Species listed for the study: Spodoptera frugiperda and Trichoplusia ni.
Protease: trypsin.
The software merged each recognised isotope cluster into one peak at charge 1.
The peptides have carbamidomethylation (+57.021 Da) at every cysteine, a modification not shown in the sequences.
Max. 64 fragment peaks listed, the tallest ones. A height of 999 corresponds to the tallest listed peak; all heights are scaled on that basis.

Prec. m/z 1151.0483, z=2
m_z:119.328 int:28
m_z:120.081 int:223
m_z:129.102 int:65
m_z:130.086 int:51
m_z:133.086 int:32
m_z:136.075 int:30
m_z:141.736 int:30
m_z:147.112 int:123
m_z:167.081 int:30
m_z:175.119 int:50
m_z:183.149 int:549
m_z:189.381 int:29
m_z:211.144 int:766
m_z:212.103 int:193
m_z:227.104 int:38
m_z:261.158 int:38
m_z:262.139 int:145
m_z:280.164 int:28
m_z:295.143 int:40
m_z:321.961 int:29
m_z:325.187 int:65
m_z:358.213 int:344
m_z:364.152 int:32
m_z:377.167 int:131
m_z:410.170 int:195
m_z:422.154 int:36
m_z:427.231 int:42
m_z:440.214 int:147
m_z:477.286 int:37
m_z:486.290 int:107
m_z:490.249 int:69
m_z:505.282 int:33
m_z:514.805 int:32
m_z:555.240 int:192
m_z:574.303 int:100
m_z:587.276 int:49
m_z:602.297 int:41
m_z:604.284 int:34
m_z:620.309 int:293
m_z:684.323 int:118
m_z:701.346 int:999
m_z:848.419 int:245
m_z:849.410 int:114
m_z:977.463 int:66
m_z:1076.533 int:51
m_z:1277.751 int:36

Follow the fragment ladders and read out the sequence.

Precursor record: m/z 1151.0483 | charge 2+ | neutral mass 2300.082 Da.

y series, read from the C-terminus, beginning at water plus a proton (19.018):
y1 147.112: +128.094 = K
y2 262.139: +115.027 = D
y3 377.167: +115.028 = D
y4 490.249: +113.082 = L/I
y5 604.284: +114.035 = N
y6 701.346: +97.062 = P
y7 848.419: +147.073 = F
y8 977.463: +129.044 = E
y9 1076.533: +99.070 = V
Subtract the last y ion from the whole peptide (MH+): 1224.56 = a gap of unknown composition

Here is the b series, read from the N-terminus and starting from a proton (1.007):
b2 211.144: +210.137 = a mass that would fit L/I + P
b3 358.213: +147.069 = F
b4 505.282: +147.069 = F
b5 620.309: +115.027 = D

Across the two ladders, b 620.309 to the complement of y 1076.533: 605.25 = a gap of unknown composition

Together the steps give (210.137 Da)FFD(605.25 Da)VEFPNLDDK, with each open stretch written as its mass. Mass does not tell L from I, so L stands for either.

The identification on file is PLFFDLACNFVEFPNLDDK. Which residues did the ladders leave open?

PL weighs 210.137, for the gap of 210.137.
LAC[+57.0215]NF weighs 605.263, for the gap of 605.25.
The whole peptide comes to 2300.082 Da, against 2300.082 measured.

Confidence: high
Fragment matches: y1 147.112 | y2 262.139 | y3 377.167 | y4 490.249 | y5 604.284 | y6 701.346 | y7 848.419 | y8 977.463 | y9 1076.533 | b2 211.144 | b3 358.213 | b4 505.282 | b5 620.309 | y1-H2O 129.102 | y1-NH3 130.086 | y5-NH3 587.276 | y6-NH3 684.323 | b5-H2O 602.297 | a2 183.149 | a4 477.286 | int PN 212.103 | int LF 261.158 | int FF 295.143 | int PNL 325.187 | int FFD 410.170 | int PNLD 440.214 | int PNLDD 555.240 | immonium F 120.081